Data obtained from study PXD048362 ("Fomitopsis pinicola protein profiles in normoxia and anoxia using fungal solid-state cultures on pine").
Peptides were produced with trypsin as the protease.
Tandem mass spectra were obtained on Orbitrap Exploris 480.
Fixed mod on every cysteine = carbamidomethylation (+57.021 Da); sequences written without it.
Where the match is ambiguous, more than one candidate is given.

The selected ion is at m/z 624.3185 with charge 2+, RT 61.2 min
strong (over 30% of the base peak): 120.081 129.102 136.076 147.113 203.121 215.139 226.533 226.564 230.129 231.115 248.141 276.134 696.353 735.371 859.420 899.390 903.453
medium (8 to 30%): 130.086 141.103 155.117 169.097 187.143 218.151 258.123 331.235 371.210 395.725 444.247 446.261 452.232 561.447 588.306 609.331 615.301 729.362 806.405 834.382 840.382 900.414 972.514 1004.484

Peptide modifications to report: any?
No, nothing to report.

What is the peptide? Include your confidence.
QFIYSYDLAK
ID confidence: 0.99

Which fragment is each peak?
{"imm F": 120.081, "y1-H2O": 129.102, "y1-NH3": 130.086, "imm Y": 136.076, "y1": 147.113, "y2": 218.151, "a2": 248.141, "b2-H2O": 258.123, "b2": 276.134, "y3": 331.235, "b3-H2O": 371.210, "y4": 446.261, "y5": 609.331, "y6": 696.353, "y7": 859.420, "b7-H2O": 899.390, "y8": 972.514}

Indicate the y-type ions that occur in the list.
y1, y2, y3, y4, y5, y6, y7 and y8.

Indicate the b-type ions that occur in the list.
b2.